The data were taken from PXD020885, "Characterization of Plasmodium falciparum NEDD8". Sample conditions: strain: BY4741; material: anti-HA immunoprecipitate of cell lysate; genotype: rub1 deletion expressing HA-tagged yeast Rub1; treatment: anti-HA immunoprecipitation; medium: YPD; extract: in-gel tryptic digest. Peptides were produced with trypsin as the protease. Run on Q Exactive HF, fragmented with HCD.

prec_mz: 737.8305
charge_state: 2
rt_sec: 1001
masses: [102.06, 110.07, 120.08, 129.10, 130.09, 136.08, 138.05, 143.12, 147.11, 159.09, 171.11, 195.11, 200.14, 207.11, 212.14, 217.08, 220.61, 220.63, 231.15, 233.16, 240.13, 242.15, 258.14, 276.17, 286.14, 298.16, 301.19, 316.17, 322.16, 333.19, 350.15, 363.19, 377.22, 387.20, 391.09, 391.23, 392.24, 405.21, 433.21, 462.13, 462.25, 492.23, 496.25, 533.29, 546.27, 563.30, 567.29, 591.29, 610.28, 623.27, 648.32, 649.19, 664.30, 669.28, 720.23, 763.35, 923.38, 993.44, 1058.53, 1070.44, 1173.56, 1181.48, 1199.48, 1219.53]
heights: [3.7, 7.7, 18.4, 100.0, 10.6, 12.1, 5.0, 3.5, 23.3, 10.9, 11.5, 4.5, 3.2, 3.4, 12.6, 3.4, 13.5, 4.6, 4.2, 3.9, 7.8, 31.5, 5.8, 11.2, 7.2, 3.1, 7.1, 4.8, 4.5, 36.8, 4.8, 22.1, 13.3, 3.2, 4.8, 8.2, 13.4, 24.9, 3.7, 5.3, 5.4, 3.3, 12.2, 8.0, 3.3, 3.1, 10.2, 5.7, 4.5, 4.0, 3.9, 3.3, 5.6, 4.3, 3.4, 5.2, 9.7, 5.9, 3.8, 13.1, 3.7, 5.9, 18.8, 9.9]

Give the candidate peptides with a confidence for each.
FKEFC[+57.0215]DDAVSEK (99%)

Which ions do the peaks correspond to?
147.11 y1+ | 363.19 y3+ | 462.25 y4+ | 533.29 y5+ | 648.32 y6+ | 763.35 y7+ | 923.38 y8+ | 1070.44 y9+ | 664.30 y11++ | 276.17 b2+ | 405.21 b3+ | 129.10 y1-H2O+ | 130.09 y1-NH3+ | 258.14 y2-H2O+ | 387.20 b3-H2O+ | 1181.48 b10-H2O+ | 377.22 a3+ | 286.14 DAV internal | 391.09 C[+57.0215]DD internal | 462.13 C[+57.0215]DDA internal | 102.06 imm(E) | 120.08 imm(F)

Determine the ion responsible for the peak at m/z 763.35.
The peak at m/z 763.35 comes from y7+, that is, the last 7 residues (DDAVSEK), charge 1+.

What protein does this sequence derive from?
Cullin-8 (RTT101, P47050), residues 371 to 382.

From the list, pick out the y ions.
y1, y3, y4, y5, y6, y7, y8, y9 and y11.

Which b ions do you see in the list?
b2 and b3.